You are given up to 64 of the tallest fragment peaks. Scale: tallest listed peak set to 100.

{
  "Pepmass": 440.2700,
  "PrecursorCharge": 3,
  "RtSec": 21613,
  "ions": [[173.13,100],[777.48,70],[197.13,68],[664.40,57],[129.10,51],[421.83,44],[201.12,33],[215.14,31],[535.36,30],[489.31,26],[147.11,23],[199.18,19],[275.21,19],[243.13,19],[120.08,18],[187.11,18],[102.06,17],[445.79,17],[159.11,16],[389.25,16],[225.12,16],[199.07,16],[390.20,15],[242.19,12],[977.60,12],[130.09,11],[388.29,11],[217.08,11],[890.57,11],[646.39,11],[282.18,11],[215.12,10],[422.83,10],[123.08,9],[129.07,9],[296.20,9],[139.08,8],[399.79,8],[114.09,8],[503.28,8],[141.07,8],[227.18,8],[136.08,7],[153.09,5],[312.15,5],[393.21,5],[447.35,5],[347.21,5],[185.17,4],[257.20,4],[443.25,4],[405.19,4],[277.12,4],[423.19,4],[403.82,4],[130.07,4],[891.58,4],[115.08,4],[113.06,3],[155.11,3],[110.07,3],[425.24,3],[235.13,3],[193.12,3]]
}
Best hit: ELVSLIEFLKK
Est. probability: 99%
Mods: none
Precursor error: -2.0 ppm
Bonds covered: 9 of 10
Order taken from the database: E1-L2
Ion assignments: 102.06 a1, 120.08 Imm-F, 129.10 y1-H2O, 130.09 y1-NH3, 147.11 y1, 159.11 internal VS-CO, 173.13 internal SL-CO, 187.11 internal VS, 199.18 internal LI-CO, 201.12 internal SL, 215.14 a2, 225.12 b2-H2O, 227.18 internal LI, 242.19 internal LK, 243.13 b2, 257.20 y2-H2O, 275.21 y2, 277.12 internal EF, 388.29 y3, 389.25 y6 2+, 390.20 internal IEF, 443.25 internal SLIE, 445.79 y7 2+, 489.31 y8 2+, 503.28 internal LIEF, 535.36 y4, 646.39 y5-H2O, 664.40 y5, 777.48 y6, 890.57 y7, 977.60 y8

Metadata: The specimen is from Homo sapiens. Protein cleavage by trypsin. Fragmentation | HCD.